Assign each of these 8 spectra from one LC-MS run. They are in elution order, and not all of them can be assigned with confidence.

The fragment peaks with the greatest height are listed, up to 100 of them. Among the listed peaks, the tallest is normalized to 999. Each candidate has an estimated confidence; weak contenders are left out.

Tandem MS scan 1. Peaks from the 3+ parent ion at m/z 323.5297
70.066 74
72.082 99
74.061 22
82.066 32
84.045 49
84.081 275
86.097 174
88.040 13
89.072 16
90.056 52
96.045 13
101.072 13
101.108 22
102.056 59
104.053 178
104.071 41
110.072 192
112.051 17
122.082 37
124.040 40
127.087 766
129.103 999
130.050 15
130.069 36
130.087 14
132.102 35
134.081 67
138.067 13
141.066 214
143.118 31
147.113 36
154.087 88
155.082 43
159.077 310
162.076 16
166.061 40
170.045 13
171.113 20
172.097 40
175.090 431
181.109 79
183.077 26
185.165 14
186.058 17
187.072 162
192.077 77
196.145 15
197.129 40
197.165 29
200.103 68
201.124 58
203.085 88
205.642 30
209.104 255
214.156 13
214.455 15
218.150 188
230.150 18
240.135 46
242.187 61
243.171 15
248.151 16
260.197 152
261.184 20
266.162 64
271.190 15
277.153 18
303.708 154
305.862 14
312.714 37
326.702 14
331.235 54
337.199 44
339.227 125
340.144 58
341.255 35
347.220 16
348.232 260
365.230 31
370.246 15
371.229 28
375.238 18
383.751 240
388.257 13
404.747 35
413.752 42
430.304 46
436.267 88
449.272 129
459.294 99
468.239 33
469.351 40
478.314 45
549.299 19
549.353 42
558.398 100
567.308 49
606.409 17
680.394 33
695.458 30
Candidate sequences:
1. AMAHKVIKA, 0.99
Theoretical neutral mass: 967.5637 Da; From protein: Exonuclease 1 (EXO1, Q9UQ84); Protein's organism: Homo sapiens
Matched peaks: immonium V (72.082) | immonium K-NH3 (84.081) | immonium L/I (86.097) | y1 (90.056) | immonium K (101.108) | immonium M (104.053) | immonium H (110.072) | a2 (175.090) | y2-NH3 (201.124) | b2 (203.085) | y2 (218.150) | y5-NH3++ (271.190) | y3 (331.235) | int AHK (337.199) | int MAH (340.144) | int KVI (341.255) | y6++ (348.232) | int HKV (365.230) | y7-NH3++ (375.238) | y7++ (383.751) | y4 (430.304) | int AHKV (436.267) | y8++ (449.272) | int MAHK (468.239) | int KVIK (469.351) | int HKVI (478.314) | y5 (558.398) | y6 (695.458)

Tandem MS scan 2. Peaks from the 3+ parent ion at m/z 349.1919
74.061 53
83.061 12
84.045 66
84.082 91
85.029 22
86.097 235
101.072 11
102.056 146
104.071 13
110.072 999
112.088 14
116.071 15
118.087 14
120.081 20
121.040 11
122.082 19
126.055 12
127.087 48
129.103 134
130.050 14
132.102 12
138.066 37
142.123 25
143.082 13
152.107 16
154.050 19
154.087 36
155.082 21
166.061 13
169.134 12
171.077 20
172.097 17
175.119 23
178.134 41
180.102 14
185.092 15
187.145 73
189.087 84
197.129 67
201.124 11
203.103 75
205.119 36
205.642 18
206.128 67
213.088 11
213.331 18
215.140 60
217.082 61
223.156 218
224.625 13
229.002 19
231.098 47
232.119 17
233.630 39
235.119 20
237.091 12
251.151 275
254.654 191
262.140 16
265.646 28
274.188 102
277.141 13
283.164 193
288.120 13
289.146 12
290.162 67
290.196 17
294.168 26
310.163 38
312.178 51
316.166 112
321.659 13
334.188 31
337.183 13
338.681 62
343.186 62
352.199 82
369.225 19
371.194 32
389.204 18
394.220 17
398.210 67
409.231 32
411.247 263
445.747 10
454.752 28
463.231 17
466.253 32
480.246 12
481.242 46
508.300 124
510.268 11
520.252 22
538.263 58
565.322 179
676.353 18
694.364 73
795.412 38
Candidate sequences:
1. HLTEGPHRV, 0.99
Theoretical neutral mass: 1044.5465 Da; From protein: Tudor-interacting repair regulator protein (NUDT16L1, Q9BRJ7); Protein's organism: Homo sapiens
Matched peaks: immonium T (74.061) | immonium E-H2O (84.045) | immonium L/I (86.097) | immonium E (102.056) | immonium H (110.072) | immonium R-NH3 (112.088) | y1 (118.087) | int GP-CO (127.087) | int GP (155.082) | int LT-CO (187.145) | int LT-H2O (197.129) | int TE-CO (203.103) | y3++ (206.128) | int TE-H2O (213.088) | int LT (215.140) | a2 (223.156) | int TE (231.098) | b4-H2O++ (232.119) | int PH (235.119) | b2 (251.151) | y4++ (254.654) | y2 (274.188) | y5++ (283.164) | int TEG (288.120) | int HR (294.168) | b3-H2O (334.188) | y6-H2O++ (338.681) | parent-H2O+++ (343.186) | b3 (352.199) | y7-H2O++ (389.204) | y3-NH3 (394.220) | y7++ (398.210) | y3 (411.247) | y8-H2O++ (445.747) | y8++ (454.752) | b4-H2O (463.231) | b4 (481.242) | y4 (508.300) | a5 (510.268) | b5-H2O (520.252) | b5 (538.263) | y5 (565.322) | y6-H2O (676.353) | y6 (694.364) | y7 (795.412)

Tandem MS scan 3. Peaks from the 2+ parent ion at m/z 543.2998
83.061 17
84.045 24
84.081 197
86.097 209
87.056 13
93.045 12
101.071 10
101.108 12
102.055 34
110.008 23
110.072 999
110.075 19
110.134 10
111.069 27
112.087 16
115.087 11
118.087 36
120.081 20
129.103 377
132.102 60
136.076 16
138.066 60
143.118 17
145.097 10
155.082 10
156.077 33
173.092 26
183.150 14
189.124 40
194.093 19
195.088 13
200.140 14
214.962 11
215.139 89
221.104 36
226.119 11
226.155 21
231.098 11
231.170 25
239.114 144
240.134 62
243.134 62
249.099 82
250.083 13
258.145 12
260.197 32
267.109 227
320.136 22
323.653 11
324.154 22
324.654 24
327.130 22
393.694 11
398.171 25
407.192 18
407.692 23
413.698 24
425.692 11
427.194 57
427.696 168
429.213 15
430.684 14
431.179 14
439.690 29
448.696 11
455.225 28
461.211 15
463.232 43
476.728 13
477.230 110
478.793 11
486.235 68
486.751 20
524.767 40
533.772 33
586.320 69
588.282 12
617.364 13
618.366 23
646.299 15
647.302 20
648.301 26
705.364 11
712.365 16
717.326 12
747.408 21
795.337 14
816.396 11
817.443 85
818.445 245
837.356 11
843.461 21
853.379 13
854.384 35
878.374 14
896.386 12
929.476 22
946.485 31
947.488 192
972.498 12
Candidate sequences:
1. LEEKPGGDKL, 0.80
2. IEFTYTAKL, 0.05
3. something unlisted, 0.15
Matched peaks (first sequence): immonium E-H2O (84.045) | immonium K-NH3 (84.081) | immonium L/I (86.097) | immonium K (101.108) | immonium E (102.055) | y1 (132.102) | a2 (215.139) | b2 (243.134) | y2 (260.197) | b8++ (413.698) | y9++ (486.751) | y6 (586.320) | y8 (843.461) | y9 (972.498)
Likely co-fragmented peptide: HEAERTEVL (2+), giving y2 (231.170) | b2 (267.109) | y5 (617.364) | y7 (817.443) | b7 (853.379) | y8 (946.485)

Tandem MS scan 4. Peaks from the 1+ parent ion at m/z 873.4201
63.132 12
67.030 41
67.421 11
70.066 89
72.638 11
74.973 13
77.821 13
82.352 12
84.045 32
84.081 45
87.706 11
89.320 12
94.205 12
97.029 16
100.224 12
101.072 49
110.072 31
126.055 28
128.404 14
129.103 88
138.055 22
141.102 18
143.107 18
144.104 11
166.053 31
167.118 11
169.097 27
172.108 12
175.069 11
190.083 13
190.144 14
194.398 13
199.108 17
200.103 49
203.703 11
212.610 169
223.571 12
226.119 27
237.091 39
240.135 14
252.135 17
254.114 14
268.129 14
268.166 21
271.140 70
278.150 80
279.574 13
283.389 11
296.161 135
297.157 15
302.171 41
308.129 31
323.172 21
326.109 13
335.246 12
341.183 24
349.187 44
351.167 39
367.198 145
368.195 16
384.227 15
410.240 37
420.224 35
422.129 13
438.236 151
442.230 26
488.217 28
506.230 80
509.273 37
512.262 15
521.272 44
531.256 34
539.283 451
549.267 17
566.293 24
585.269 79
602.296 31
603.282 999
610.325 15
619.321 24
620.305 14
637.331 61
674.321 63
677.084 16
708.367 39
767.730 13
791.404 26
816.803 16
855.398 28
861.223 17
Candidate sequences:
1. QAAPPTAAM(+15.99), 0.99
Theoretical neutral mass: 872.4062 Da; From protein: Homeobox protein Nkx-2.1 (NKX2-1, P43699); Protein's organism: Homo sapiens
Matched peaks: immonium P (70.066) | immonium Q-NH3 (84.045) | a1 (101.072) | int AP-CO (141.102) | y1 (166.053) | int AP (169.097) | a2 (172.108) | int PT (199.108) | b2 (200.103) | y2 (237.091) | int AAP (240.135) | b3 (271.140) | int PPT-H2O (278.150) | int PPT (296.161) | y3 (308.129) | int PTAA (341.183) | b4-NH3 (351.167) | int APPT (367.198) | b4 (368.195) | int PPTAA (438.236) | y5-CH4SO (442.230) | y5-H2O (488.217) | y5 (506.230) | y6-CH4SO (539.283) | b6-NH3 (549.267) | b6 (566.293) | y6-H2O (585.269) | y6 (603.282) | y7-CH4SO (610.325) | b7-H2O (619.321) | b7-NH3 (620.305) | b7 (637.331) | y7 (674.321) | b8 (708.367) | parent-H2O (855.398)

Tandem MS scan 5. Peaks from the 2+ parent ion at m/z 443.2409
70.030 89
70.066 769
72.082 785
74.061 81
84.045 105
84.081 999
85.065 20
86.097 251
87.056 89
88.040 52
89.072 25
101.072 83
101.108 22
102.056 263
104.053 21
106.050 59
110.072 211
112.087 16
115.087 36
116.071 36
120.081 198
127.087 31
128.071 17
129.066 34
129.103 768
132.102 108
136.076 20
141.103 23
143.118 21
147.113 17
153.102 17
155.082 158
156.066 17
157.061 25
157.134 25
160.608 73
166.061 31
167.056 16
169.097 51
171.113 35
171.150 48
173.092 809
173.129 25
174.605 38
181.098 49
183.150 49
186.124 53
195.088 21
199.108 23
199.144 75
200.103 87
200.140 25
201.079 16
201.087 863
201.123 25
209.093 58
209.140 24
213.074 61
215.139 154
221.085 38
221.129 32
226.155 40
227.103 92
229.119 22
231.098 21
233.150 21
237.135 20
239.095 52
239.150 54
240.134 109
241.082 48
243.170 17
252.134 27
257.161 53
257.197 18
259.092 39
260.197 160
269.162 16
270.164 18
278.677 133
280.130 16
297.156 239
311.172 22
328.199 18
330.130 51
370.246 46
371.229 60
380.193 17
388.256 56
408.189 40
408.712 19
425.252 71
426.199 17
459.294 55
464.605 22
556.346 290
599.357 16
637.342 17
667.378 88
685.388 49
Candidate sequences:
1. AEEPAQKL, 0.99
Theoretical neutral mass: 884.4603 Da; From protein: Treslin (TICRR, Q7Z2Z1); Protein's organism: Homo sapiens
Matched peaks: immonium P (70.066) | immonium E-H2O (84.045) | immonium K-NH3 (84.081) | immonium L/I (86.097) | immonium Q (101.072) | immonium K (101.108) | immonium E (102.056) | y1 (132.102) | a2 (173.092) | b2 (201.087) | y2-NH3 (243.170) | y2 (260.197) | y5-NH3++ (270.164) | y5++ (278.677) | int PAQ (297.156) | int AQK (328.199) | b3 (330.130) | y3-H2O (370.246) | y3-NH3 (371.229) | y3 (388.256) | int PAQK (425.252) | int EPAQ (426.199) | y4 (459.294) | y5 (556.346) | y6-H2O (667.378) | y6 (685.388)

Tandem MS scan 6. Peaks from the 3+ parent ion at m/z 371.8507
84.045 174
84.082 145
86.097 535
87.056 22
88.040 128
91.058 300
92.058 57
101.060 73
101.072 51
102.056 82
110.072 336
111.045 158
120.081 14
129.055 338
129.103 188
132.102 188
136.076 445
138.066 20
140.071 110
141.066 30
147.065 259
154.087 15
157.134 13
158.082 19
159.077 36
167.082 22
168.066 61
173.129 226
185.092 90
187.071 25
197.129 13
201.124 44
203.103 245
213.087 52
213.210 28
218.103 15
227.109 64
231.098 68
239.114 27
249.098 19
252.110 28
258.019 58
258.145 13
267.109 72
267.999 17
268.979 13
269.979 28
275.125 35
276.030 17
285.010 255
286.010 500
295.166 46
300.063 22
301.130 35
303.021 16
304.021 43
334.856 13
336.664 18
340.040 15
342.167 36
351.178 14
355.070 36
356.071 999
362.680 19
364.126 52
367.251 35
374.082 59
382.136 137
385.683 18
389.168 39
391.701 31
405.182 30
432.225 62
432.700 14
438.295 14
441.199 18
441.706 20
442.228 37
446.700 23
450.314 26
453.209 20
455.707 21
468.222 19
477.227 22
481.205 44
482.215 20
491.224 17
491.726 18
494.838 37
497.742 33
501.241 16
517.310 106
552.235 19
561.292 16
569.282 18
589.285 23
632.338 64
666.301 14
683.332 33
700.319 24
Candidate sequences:
1. TETVNHHYL, 0.99
Theoretical neutral mass: 1112.5251 Da; From protein: General transcription factor 3C polypeptide 2 (GTF3C2, Q8WUA4); Protein's organism: Homo sapiens
Matched peaks: immonium E-H2O (84.045) | immonium L/I (86.097) | immonium N (87.056) | immonium E (102.056) | immonium H (110.072) | y1 (132.102) | immonium Y (136.076) | a2 (203.103) | b2-H2O (213.087) | b2 (231.098) | y2 (295.166) | y5++ (342.167) | int VNH (351.178) | int NHH (389.168) | y6++ (391.701) | y3 (432.225) | y7++ (442.228) | b8++ (491.726) | y8-H2O++ (497.742) | int NHHY (552.235) | y4 (569.282) | y5-NH3 (666.301) | y5 (683.332)

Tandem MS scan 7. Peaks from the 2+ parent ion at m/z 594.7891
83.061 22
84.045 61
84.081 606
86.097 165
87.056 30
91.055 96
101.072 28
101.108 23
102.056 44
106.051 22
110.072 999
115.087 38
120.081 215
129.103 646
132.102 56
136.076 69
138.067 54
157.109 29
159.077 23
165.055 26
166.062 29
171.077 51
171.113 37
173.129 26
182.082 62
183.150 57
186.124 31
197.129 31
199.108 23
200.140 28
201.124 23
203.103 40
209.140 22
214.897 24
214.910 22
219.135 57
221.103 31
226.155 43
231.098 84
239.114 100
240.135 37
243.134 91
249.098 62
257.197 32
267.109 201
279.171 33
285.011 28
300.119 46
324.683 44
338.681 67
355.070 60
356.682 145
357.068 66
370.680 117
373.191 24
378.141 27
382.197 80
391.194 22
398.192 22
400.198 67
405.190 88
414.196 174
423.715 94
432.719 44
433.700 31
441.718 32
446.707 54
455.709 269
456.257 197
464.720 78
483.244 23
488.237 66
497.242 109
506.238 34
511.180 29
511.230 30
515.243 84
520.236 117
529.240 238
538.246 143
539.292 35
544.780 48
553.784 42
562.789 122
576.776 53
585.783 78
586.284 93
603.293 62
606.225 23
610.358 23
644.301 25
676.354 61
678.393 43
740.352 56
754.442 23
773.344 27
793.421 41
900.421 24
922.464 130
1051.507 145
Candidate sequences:
1. HEEDRKDFL, 0.99
Theoretical neutral mass: 1187.5571 Da; From protein: Nuclear receptor coactivator 3 (NCOA3, Q9Y6Q9); Protein's organism: Homo sapiens
Matched peaks: immonium E-H2O (84.045) | immonium K-NH3 (84.081) | immonium L/I (86.097) | immonium K (101.108) | immonium E (102.056) | immonium H (110.072) | immonium F (120.081) | y1 (132.102) | a2 (239.114) | b2-H2O (249.098) | b2 (267.109) | y2 (279.171) | b3-H2O (378.141) | b6++ (398.192) | b7++ (455.709) | b4 (511.180) | b8-H2O++ (520.236) | b8++ (529.240) | parent-H2O++ (585.783) | parent-H2O++ iso1 (586.284) | y5 (678.393) | y6 (793.421) | y7 (922.464) | y8 (1051.507)

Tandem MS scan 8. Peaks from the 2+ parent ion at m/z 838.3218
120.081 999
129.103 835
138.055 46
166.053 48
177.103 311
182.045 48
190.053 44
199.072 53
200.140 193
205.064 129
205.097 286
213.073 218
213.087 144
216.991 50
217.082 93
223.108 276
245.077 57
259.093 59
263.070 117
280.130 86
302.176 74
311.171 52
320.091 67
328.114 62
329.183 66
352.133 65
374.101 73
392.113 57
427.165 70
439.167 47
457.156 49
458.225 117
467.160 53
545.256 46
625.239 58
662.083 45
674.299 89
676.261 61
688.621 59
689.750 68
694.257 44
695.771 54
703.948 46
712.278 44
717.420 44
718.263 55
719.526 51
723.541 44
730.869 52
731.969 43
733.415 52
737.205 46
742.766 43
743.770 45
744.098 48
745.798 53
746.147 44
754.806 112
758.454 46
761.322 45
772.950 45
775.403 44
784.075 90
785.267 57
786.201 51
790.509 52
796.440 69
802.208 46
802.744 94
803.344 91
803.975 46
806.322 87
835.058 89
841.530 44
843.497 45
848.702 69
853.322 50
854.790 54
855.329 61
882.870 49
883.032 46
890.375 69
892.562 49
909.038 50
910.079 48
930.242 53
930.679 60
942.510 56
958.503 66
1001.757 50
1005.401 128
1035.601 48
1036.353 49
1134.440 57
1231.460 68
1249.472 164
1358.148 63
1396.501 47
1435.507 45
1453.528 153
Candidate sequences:
1. AKEESEESDEDM(+15.99)GFG, 0.99
Theoretical neutral mass: 1674.6203 Da
Matched peaks: immonium F (120.081) | b2 (200.140) | y2-H2O (205.097) | y2 (223.108) | y3 (280.130) | b3-H2O (311.171) | int DM(+15.99)G (320.091) | b3 (329.183) | int M(+15.99)GF (352.133) | int EDM(+15.99)-H2O (374.101) | int EDM(+15.99) (392.113) | y4 (427.165) | b4 (458.225) | int DM(+15.99)GF (467.160) | b5 (545.256) | b11++ (625.239) | b6 (674.299) | b12-H2O++ (689.750) | b13-H2O++ (718.263) | b7 (803.344) | parent-CH4SO++ (806.322) | b8 (890.375) | b9 (1005.401) | b10 (1134.440) | b11-H2O (1231.460) | b11 (1249.472) | b12 (1396.501) | b13-H2O (1435.507) | b13 (1453.528)

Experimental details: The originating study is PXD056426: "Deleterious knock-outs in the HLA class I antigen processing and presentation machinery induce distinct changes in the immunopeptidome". Derived from Homo sapiens. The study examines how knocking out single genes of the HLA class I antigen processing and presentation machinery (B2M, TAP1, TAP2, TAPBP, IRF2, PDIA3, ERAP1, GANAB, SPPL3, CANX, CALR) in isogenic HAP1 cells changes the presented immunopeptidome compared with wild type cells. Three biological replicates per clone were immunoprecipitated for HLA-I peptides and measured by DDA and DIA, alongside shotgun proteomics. Peptides analyzed as is, no protease digest. How were the spectra acquired? On Q Exactive HF, using HCD.